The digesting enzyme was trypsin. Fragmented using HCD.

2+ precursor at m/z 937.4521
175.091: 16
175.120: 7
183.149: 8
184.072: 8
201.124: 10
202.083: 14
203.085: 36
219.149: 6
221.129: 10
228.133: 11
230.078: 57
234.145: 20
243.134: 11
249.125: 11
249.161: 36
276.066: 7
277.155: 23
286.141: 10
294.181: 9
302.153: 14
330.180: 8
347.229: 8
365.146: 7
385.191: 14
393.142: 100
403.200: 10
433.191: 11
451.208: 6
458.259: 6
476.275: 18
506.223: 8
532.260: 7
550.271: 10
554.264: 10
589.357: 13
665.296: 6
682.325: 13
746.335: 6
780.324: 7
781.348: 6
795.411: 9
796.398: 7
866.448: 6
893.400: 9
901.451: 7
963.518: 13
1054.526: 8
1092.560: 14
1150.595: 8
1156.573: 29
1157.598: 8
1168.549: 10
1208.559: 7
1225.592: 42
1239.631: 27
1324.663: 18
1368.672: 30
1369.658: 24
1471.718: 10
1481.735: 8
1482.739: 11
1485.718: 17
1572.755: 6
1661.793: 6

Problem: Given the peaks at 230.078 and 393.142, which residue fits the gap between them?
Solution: The interval measures 163.064 and matches tyrosine (Y), residue mass 163.063.

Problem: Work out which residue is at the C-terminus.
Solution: Residue: lysine (K).

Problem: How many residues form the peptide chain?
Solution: Residues: 15.

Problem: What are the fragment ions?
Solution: 234.15 y2, 347.23 y3, 476.28 y4, 589.36 y5, 963.52 y8, 1092.56 y9, 1239.63 y10, 1368.67 y11, 230.08 b2, 393.14 b3, 506.22 b4, 458.26 y4-H2O, 202.08 a2, 365.15 a3

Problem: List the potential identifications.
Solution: NDYIEFEC[+57.0215]TLIEISK
How sure: confident, 99%

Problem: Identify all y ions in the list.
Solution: y2, y3, y4, y5, y8, y9, y10 and y11.

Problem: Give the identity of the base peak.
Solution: Assignment for m/z 393.142: b3, i.e. the first 3 residues (NDY), charge 1+.

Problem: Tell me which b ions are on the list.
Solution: b2, b3 and b4.

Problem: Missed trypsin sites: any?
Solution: No site was missed.